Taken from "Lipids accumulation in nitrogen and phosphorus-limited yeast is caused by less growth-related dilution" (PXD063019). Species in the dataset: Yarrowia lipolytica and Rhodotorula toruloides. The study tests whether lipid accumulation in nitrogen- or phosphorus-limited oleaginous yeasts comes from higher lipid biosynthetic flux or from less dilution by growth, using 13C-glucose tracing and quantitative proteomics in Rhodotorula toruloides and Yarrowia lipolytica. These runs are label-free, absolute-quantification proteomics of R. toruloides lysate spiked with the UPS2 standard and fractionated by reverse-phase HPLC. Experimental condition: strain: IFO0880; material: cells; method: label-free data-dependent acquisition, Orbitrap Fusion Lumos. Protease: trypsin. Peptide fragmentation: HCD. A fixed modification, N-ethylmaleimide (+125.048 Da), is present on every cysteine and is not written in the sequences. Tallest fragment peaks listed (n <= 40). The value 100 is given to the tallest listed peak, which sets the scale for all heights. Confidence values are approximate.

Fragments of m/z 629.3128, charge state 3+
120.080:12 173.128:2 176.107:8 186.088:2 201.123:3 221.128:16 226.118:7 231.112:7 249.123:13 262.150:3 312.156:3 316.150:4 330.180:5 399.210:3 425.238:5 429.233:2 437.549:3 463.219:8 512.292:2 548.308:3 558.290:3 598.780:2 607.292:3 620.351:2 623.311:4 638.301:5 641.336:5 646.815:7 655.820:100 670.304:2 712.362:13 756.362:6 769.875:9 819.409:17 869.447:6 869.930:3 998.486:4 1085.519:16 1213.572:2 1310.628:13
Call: FTVDIPQSELDELHSR [0.99]
Modifications: none
Formula: C82H128N22O29
Monoisotopic mass: 1884.9218 Da
Matched intensity: 92%
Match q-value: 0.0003
Neutral mass: 1884.917 Da
Interpreted peaks: y11^2 = 655.820, y14^2 = 819.409, y9 = 1085.519, a2 = 221.128, b2 = 249.123, y12^2 = 712.362, y11 = 1310.628, immonium F = 120.080, y13^2 = 769.875, b4 = 463.219, y11-18^2 = 646.815, b2-18 = 231.112, int. PQ = 226.118, y7 = 869.447, y6 = 756.362, int. VDIP = 425.238, y5 = 641.336, b3-18 = 330.180, int. TVD = 316.150, p-18^3 = 623.311, y8 = 998.486, int. TV = 201.123, y15^2 = 869.930, y3 = 399.210, b5-18 = 558.290, y2 = 262.150, y10^2 = 607.292, y10-17^2 = 598.780, y4 = 512.292, int. PQSELD = 670.304, int. TV-28 = 173.128, y10 = 1213.572, int. TVDI = 429.233